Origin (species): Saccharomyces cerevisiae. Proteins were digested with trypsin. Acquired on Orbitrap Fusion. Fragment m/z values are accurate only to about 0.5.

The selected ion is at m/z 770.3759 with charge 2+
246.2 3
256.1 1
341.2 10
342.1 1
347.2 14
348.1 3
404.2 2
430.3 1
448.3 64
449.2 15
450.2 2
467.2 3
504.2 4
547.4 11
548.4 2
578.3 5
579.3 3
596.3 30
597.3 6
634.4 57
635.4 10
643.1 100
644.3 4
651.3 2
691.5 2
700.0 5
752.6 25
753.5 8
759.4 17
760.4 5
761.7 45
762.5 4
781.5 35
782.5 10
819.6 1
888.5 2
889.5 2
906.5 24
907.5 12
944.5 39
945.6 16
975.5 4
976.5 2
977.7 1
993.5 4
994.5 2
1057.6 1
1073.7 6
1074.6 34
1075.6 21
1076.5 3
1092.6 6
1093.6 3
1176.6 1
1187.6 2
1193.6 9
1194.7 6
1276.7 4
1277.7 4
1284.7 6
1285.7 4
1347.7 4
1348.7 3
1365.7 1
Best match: [+27.9949]-LNPNEYFSVTTAR (0.80)
Observed mass: 1538.737 Da
What each peak is:
| m/z | ion |
|---|---|
| 643.1 | y11(2+) |
| 448.3 | y4 |
| 634.4 | y6 |
| 761.7 | prec-H2O(2+) |
| 944.5 | y8 |
| 781.5 | y7 |
| 1074.6 | b9-H2O |
| 596.3 | b5 |
| 906.5 | b7 |
| 759.4 | b6 |
| 945.6 | y8 M+1 |
| 347.2 | y3 |
| 907.5 | b7 M+1 |
| 547.4 | y5 |
| 782.5 | y7 M+1 |
| 635.4 | y6 M+1 |
| 1193.6 | b10 |
| 1194.7 | b10 M+1 |
| 597.3 | b5 M+1 |
| 1284.7 | y11 |
| 1073.7 | y9 |
| 1092.6 | b9 |
| 578.3 | b5-H2O |
| 760.4 | b6 M+1 |
| 700.0 | y12(2+) |
| 1285.7 | y11 M+1 |
| 993.5 | b8 |
| 1276.7 | b11-H2O |
| 1347.7 | b12-H2O |
| 975.5 | b8-H2O |
| 1093.6 | b9 M+1 |
| 246.2 | y2 |
| 467.2 | b4 |
| 994.5 | b8 M+1 |
| 548.4 | y5 M+1 |
| 1365.7 | b12 |